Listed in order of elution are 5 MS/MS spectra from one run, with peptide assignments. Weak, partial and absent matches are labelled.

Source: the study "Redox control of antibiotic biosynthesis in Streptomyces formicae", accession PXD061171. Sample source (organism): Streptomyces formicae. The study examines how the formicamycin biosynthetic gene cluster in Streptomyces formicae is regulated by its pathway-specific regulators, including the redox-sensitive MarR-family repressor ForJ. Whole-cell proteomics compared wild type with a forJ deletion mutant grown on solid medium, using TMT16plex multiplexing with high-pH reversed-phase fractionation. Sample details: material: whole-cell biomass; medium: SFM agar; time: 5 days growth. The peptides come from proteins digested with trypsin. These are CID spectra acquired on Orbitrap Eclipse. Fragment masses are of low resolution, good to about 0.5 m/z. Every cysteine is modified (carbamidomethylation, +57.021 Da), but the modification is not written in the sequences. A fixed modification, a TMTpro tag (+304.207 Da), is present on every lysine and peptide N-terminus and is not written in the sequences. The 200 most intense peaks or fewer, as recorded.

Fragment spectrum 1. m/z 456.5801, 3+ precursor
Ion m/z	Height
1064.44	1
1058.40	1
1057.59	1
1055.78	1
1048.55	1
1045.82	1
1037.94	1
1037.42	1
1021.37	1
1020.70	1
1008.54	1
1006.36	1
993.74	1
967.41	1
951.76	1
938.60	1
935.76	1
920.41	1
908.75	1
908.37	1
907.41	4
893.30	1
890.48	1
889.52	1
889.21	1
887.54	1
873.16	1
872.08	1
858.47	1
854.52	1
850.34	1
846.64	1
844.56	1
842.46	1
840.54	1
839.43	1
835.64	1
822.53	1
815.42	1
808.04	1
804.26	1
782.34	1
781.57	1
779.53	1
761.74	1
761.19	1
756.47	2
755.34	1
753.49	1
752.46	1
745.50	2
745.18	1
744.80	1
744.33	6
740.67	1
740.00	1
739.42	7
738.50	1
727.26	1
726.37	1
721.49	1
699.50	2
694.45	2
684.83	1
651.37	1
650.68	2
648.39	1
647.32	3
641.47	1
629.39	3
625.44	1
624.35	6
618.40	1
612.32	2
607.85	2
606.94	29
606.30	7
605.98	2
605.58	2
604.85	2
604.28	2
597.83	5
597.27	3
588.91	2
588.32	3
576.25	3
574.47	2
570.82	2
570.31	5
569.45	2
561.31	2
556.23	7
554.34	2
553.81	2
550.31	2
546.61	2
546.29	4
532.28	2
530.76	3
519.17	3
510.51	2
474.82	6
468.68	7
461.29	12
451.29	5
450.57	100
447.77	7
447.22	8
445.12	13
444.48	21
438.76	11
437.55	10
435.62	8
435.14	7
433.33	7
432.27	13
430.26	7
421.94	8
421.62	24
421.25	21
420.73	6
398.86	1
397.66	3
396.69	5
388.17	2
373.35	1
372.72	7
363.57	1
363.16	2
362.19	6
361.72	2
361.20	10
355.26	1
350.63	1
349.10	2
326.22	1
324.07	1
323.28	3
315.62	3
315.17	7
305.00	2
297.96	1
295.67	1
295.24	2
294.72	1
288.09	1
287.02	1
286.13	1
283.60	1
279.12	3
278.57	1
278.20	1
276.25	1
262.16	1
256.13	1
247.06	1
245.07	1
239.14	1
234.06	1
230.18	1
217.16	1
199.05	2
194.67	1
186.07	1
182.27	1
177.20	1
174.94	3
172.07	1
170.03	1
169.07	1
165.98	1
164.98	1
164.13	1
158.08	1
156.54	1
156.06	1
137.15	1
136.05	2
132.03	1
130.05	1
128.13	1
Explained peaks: nothing assigned
Possible peptides: no reliable match

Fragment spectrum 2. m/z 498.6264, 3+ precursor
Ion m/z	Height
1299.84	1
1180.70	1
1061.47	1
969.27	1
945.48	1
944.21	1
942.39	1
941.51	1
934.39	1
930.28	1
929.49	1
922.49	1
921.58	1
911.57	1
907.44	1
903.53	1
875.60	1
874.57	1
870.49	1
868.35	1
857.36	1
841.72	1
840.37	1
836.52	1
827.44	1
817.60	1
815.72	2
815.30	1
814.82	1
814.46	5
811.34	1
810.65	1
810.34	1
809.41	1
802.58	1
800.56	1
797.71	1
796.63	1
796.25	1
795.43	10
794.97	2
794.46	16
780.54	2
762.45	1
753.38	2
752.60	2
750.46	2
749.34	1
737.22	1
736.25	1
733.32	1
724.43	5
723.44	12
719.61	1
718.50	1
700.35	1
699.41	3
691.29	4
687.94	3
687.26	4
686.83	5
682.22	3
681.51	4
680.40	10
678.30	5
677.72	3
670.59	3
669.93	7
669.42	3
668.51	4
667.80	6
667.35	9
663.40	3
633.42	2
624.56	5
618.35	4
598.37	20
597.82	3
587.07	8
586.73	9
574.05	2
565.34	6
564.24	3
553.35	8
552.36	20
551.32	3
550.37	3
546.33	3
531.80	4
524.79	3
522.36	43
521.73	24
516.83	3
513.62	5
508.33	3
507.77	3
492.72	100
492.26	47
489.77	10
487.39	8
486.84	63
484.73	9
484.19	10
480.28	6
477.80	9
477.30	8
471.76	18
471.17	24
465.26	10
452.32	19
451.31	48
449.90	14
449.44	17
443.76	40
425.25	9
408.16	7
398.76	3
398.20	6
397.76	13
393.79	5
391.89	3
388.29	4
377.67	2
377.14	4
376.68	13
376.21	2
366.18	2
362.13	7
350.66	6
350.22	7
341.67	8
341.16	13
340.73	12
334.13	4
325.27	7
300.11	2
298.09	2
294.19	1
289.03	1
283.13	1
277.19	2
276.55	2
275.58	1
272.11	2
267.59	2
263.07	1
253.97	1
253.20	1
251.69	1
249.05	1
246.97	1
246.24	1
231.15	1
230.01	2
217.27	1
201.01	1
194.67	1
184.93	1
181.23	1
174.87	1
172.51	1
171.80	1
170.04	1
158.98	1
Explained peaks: nothing assigned
Possible peptides: unidentified

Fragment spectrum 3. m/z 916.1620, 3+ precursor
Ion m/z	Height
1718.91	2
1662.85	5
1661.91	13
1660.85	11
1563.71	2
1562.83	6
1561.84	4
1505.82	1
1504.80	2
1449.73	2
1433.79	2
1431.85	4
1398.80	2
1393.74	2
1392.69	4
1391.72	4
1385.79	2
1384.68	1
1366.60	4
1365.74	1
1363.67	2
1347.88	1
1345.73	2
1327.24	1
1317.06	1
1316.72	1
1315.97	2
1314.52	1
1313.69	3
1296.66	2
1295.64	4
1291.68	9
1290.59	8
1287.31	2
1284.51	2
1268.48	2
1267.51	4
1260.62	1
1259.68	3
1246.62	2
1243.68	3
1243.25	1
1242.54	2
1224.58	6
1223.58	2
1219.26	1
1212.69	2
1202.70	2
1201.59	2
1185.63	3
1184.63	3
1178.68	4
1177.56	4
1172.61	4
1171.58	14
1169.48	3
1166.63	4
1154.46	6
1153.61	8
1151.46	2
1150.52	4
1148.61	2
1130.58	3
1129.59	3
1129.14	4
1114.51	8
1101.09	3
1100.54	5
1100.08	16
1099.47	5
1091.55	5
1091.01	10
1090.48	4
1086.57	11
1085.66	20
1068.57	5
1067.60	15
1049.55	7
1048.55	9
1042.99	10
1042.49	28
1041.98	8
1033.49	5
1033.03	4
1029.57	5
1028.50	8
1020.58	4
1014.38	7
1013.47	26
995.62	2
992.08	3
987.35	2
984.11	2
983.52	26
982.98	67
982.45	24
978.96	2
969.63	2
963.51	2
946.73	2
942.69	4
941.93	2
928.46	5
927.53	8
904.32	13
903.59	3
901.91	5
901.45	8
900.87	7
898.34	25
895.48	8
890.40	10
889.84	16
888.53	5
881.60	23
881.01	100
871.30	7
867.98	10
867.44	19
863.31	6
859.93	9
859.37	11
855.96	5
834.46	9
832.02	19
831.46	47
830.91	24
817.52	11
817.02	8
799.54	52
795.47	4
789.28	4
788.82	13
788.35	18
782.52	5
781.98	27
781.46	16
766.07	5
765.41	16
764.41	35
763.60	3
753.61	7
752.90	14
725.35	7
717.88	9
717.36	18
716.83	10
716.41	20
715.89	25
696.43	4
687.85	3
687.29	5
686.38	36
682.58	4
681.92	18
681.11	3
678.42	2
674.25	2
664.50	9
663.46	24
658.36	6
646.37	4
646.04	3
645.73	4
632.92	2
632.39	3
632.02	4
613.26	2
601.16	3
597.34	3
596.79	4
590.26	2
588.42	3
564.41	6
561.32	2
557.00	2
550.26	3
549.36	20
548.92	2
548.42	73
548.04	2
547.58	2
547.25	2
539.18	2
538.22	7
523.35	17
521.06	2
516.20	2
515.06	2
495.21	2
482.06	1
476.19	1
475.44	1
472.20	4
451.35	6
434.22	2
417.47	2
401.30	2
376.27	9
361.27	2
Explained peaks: nothing assigned
Possible peptides: unknown

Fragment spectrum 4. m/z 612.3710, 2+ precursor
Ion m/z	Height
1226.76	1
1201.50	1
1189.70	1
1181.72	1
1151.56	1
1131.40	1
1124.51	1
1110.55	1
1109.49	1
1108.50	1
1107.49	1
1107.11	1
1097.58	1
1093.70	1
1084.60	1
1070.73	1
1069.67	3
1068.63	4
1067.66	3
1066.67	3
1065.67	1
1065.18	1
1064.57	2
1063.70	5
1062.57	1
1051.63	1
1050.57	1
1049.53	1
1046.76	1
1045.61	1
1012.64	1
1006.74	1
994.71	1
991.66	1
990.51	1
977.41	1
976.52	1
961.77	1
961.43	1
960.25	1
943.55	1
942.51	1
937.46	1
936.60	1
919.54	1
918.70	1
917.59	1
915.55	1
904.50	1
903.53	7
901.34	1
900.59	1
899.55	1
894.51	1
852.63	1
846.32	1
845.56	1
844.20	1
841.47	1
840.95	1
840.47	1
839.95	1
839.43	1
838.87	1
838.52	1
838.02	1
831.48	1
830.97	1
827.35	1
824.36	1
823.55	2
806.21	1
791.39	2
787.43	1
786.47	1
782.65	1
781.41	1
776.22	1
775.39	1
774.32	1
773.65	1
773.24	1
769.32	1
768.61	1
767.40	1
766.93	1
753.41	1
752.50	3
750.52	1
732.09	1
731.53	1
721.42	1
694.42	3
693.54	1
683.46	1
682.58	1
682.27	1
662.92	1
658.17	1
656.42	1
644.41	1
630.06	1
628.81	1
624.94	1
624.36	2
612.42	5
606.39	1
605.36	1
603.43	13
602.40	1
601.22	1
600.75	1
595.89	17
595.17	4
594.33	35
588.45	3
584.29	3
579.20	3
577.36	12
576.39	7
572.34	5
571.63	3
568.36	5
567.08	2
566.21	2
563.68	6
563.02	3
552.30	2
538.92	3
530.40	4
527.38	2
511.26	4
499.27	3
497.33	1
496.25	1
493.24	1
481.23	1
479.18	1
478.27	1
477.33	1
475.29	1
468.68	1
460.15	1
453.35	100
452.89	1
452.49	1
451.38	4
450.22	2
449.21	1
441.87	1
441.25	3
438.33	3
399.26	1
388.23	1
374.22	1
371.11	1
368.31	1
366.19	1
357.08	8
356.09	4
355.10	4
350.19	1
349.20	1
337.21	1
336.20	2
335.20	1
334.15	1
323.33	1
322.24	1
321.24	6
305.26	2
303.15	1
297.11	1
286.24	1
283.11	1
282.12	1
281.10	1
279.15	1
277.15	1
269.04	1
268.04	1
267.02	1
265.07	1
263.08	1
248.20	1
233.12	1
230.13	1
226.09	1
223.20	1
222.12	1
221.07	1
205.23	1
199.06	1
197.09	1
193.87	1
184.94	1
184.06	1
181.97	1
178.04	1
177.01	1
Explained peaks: nothing assigned
Possible peptides: no peptide assigned

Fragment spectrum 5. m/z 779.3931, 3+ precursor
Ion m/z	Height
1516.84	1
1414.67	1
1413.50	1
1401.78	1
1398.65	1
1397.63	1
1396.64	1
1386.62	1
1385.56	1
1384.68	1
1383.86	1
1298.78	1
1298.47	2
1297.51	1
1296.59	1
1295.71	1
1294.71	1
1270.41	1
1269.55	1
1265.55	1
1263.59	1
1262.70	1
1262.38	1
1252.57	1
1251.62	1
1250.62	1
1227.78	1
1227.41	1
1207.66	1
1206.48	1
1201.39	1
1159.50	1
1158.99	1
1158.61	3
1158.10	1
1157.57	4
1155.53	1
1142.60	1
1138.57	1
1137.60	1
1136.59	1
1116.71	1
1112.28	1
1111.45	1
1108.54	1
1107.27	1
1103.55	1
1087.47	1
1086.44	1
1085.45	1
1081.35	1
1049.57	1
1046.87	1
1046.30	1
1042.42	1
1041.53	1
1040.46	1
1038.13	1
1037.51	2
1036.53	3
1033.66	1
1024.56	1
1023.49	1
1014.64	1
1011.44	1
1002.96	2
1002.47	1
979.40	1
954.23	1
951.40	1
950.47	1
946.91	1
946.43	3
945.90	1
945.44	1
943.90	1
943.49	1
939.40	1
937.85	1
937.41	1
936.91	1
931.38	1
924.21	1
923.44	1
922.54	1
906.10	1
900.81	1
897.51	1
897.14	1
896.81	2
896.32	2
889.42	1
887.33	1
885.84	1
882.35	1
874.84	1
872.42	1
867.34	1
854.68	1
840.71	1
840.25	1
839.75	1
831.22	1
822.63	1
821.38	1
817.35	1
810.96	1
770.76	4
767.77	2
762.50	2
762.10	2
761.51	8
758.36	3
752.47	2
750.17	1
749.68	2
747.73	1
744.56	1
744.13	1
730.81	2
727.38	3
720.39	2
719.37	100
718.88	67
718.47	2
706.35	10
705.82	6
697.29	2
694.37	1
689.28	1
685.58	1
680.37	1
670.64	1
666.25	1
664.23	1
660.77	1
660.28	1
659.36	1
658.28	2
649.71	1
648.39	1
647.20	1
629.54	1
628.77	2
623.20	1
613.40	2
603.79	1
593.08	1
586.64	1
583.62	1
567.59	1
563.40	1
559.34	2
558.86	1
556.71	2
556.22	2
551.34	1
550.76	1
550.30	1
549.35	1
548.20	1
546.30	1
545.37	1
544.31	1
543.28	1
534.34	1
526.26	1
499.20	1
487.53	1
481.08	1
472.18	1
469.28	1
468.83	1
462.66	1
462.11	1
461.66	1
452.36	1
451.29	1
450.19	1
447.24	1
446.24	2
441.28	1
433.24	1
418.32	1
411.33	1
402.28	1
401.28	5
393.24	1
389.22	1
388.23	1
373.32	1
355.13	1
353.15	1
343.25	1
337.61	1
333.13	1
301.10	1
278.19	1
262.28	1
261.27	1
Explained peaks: nothing assigned
Possible peptides: no confident match